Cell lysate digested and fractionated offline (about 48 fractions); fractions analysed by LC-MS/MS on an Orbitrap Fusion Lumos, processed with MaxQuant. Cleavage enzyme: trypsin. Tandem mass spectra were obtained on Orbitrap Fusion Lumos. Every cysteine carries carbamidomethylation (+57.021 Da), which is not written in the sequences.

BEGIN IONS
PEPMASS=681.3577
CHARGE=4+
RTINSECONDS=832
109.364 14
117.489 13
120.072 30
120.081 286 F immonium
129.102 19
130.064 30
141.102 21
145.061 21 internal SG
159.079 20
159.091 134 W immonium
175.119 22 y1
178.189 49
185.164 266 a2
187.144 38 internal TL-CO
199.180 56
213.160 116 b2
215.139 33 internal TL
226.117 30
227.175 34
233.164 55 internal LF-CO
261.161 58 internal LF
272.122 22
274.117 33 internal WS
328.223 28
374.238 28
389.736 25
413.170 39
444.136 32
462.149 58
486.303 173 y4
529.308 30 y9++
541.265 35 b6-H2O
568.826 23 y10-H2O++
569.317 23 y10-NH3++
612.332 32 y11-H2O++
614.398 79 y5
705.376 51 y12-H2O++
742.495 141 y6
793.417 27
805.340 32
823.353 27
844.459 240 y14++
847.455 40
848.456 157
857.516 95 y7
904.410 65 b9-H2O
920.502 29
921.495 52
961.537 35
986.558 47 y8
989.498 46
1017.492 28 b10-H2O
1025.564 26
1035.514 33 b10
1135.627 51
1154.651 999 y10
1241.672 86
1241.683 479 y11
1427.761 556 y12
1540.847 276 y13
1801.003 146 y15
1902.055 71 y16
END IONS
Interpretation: LVSGSDDFTLFLWSPAEDKKPLTR
Estimated confidence: 99%
Alternatives: none
Chemical formula: C125H192N30O38
Backbone bonds with an ion: 15 of 23
Neutral mass: 2721.402 Da